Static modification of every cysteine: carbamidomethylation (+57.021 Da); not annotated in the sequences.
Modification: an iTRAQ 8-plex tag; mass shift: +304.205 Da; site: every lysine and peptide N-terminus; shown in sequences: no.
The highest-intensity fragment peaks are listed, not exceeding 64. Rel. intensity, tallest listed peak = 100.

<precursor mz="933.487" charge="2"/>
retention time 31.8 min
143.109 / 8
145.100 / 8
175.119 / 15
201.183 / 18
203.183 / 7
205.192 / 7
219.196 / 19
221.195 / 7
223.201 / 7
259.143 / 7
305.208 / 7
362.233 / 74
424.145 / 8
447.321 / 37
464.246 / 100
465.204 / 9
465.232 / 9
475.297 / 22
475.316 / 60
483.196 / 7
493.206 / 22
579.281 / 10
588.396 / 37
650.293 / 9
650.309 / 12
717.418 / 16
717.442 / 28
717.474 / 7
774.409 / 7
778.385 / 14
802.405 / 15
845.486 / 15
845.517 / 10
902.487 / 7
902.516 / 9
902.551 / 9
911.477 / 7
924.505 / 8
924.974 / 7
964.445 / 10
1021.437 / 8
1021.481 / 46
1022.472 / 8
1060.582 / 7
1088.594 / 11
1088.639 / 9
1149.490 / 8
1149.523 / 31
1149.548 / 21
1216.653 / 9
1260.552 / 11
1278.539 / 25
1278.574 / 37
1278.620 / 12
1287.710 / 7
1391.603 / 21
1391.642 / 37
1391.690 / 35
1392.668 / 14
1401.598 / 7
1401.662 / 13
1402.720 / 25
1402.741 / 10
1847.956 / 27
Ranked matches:
#1 GILEQGWQADSTTR 0.99
Modifications: only the fixed ones
Molecular formula: C73[13C]7H128N23[15N]O27
Calculated monoisotopic mass: 1864.9586 Da
Intensity explained: 57%
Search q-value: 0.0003
Identified fragments: y1 = 175.119; y2-NH3 = 259.143; b1 = 362.233; a2 = 447.321; y4 = 464.246; b2 = 475.316; y5 = 579.281; b3 = 588.396; y6 = 650.309; b4 = 717.442; y7 = 778.385; b5 = 845.517; b6 = 902.516; p-NH3++ = 924.974; y8 = 964.445; y9 = 1021.481; b7 = 1088.594; y10 = 1149.523; b8 = 1216.653; y11-H2O = 1260.552; y11 = 1278.574; b9 = 1287.710; y12 = 1391.642; b10 = 1402.720

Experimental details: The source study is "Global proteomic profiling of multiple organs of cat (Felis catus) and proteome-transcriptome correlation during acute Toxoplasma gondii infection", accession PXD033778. The sample material stems from Felis catus. Recorded for this sample: time: 7 days post-infection. Peptides were produced with trypsin as the protease. The instrument used was TripleTOF 5600.